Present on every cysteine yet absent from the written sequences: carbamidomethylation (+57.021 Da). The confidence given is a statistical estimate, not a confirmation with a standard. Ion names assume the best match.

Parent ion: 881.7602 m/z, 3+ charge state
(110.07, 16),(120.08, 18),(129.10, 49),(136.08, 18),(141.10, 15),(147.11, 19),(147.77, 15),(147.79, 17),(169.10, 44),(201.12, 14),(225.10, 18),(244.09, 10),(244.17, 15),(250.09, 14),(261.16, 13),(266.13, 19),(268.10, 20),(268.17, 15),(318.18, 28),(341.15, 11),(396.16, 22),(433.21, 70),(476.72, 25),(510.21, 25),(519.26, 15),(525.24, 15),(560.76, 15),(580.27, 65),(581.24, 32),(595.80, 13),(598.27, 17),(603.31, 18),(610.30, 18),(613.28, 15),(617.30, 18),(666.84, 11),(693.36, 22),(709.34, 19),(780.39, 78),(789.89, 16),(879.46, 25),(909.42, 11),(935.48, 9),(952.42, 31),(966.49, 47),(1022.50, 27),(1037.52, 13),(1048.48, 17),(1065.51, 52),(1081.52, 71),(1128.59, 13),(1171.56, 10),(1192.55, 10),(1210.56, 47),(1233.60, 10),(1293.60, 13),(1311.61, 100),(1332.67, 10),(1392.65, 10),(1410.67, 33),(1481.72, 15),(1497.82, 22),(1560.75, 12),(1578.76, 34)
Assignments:
147.11	y1 +K
261.16	y2 +N
318.18	y3 +G
433.21	y4 +N(+0.98)
580.27	y5 +F
693.36	y6 +L
780.39	y7 +S
879.46	y8 +V
966.49	y9 +S
1081.52	y10 +D
1210.56	y11 +E
1311.61	y12 +T
1410.67	y13 +V
1481.72	y14 +A
1578.76	y15 +P
789.89	y15++
581.24	b5
709.34	b6 +K
952.42	b8 +QD
476.72	b8++
1065.51	b9 +L
1233.60	b11 +PA
617.30	b11++
1332.67	b12 +V
666.84	b12++
129.10	y1-H2O
1192.55	y11-H2O
1293.60	y12-H2O
1392.65	y13-H2O
1560.75	y15-H2O
1048.48	b9-NH3
1037.52	a9
141.10	int. PA-CO
169.10	int. PA
201.12	int. VT
244.09	int. Q(+0.98)N
268.17	int. PAV
613.28	int. PAVTED
110.07	imm(H)
120.08	imm(F)
Proposed sequence: (+42.01)-SHQ(+0.98)NAKQDLPAVTEDSVSLFN(+0.98)GNK, probability 0.70; or (+42.01)-SHQN(+0.98)AKQDLPAVTEDSVSLFN(+0.98)GNK, probability 0.30
Too few site-determining ions to place the modification firmly.
Neutral mass: 2642.259 Da

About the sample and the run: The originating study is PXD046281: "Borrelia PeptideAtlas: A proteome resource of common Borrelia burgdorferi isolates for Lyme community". The sample material stems from Borreliella burgdorferi. Conditions of this sample: run type: fraction series; strain: B31-5A4; extract: total proteome, high pH reversed-phase fractionation; fraction: fraction 1.